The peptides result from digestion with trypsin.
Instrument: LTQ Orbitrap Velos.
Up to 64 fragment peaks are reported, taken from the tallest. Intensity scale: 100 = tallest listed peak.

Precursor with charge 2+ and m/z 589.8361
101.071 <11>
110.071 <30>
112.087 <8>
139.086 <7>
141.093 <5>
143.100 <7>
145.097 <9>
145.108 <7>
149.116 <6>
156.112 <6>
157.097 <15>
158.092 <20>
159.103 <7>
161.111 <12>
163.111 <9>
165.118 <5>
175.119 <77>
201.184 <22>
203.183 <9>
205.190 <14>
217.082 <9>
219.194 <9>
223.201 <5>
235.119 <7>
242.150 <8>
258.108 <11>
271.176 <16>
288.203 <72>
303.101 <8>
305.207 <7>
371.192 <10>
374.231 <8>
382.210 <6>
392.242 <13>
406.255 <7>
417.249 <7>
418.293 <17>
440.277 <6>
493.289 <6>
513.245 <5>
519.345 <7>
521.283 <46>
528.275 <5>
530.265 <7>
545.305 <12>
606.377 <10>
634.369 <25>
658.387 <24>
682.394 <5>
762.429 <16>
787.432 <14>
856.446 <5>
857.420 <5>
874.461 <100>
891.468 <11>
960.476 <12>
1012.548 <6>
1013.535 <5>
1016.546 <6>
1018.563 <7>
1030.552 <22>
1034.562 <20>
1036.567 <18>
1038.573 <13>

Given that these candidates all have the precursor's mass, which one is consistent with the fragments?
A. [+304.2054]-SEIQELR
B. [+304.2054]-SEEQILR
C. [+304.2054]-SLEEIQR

Candidate A, [+304.2054]-SEIQELR. The b and y ions that match come to 11 for A, 7 for B and 5 for C.

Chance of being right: 0.99
Assignments:
- 101.07: immonium Q
- 112.09: immonium R-NH3
- 158.09: y1-NH3
- 175.12: y1
- 242.15: int(IQ)
- 258.11: int(QE)
- 271.18: y2-NH3
- 288.20: y2
- 371.19: int(EIQ)
- 392.24: b1
- 417.25: y3
- 493.29: a2
- 521.28: b2
- 528.28: y4-NH3
- 545.31: y4
- 606.38: a3
- 634.37: b3
- 658.39: y5
- 762.43: b4
- 787.43: y6
- 891.47: b5